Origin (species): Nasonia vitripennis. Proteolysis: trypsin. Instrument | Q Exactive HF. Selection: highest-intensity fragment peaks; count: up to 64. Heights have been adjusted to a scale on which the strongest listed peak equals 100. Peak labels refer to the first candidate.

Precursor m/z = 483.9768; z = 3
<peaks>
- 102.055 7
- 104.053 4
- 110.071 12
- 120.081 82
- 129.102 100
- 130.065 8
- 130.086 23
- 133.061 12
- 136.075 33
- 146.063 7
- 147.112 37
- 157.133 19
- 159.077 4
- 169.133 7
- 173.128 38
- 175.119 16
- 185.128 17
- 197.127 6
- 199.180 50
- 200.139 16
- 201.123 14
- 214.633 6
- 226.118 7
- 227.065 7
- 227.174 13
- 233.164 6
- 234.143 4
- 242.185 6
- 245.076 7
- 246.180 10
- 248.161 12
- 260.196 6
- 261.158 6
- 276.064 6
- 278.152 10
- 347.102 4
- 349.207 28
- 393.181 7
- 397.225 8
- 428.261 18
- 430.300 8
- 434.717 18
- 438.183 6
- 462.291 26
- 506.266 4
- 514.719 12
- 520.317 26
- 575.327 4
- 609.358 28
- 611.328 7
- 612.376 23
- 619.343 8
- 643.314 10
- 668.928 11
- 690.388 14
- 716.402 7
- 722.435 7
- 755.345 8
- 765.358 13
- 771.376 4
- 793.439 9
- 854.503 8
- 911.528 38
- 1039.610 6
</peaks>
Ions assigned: 147.112: y(1) +K, 246.180: y(2) +V, 430.300: y(4) +AL, 854.503: y(8), 911.528: y(9) +G, 1039.610: y(10) +K, 520.317: y(10)^2+, 612.376: y(12)^2+ +AL, 227.174: b(2) +IL, 129.102: y(1)-18, 130.086: y(1)-17, 199.180: a(2)
Peptide matches:
- ILALKGPNNVALVK (0.99)
Modifications: none
Protein match: Exportin-2 (100123062, A0A7M7G7W3)
Residues: 530-543
Stretches of unproven order: A3-L4, P7-V10, A11-L12
Likely also present: DC(+57.02)ALIDMK (2+, m/z 483.22): 276.064: b(2), 278.152: y(2), 347.102: b(3), 393.181: y(3), 506.266: y(4), 619.343: y(5)